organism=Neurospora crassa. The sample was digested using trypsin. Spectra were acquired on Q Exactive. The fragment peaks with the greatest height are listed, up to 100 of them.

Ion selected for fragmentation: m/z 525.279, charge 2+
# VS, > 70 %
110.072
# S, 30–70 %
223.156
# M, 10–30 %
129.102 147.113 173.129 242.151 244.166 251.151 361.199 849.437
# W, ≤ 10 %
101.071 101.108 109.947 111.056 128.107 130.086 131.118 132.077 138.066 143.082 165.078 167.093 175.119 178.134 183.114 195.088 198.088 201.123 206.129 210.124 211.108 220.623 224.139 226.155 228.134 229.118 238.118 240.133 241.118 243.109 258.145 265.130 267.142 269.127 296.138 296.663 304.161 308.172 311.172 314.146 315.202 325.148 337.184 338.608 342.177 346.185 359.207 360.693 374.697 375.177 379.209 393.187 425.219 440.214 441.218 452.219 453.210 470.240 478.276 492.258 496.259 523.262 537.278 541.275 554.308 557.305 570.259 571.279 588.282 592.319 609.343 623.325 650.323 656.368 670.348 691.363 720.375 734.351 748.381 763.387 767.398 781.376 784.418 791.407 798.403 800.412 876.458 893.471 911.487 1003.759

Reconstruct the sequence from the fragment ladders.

With m/z 525.279 and charge 2+, the precursor has a neutral mass of 1048.543 Da.

y series, read from the C-terminus, starting from water plus a proton (19.018):
y1 175.119: +156.101 = R
y2 304.161: +129.042 = E
y3 441.218: +137.057 = H
y4 554.308: +113.090 = L/I
y5 691.363: +137.055 = H
y6 748.381: +57.018 = G
y7 849.437: +101.056 = T
Subtracting the last y ion from MH+: 200.11 = a mass that would fit L/I + S, or T + V

In the b series, reading runs from the N-terminus and begins at a proton (1.007):
b2 201.123: +200.116 = a mass that would fit L/I + S, or T + V
b(n) 496.259: +295.136 = residues left unassigned
b(n) 609.343: +113.084 = L/I
End of the b ladder to MH+ - H2O: 422.20 = residues left unassigned

Together the steps give {200.116}TGHLHER, with each open stretch written as its mass. Leu and Ile weigh the same, so both are written L.

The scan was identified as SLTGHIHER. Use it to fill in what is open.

200.116 Da is SL, whose residues add up to 200.116.
The whole peptide comes to 1048.541 Da, against 1048.543 measured.

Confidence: secure
Peak annotations: Imm-H 110.072, a2 173.129, y1 175.119, b2-H2O 183.114, b2 201.123, y2 304.161, internal GHI 308.172, y5-H2O++ 337.184, y5++ 346.185, y6++ 374.697, y7++ 425.219, y3 441.218, b5 496.259, y4-NH3 537.278, y4 554.308, b6 609.343, y5 691.363, y6 748.381, y7 849.437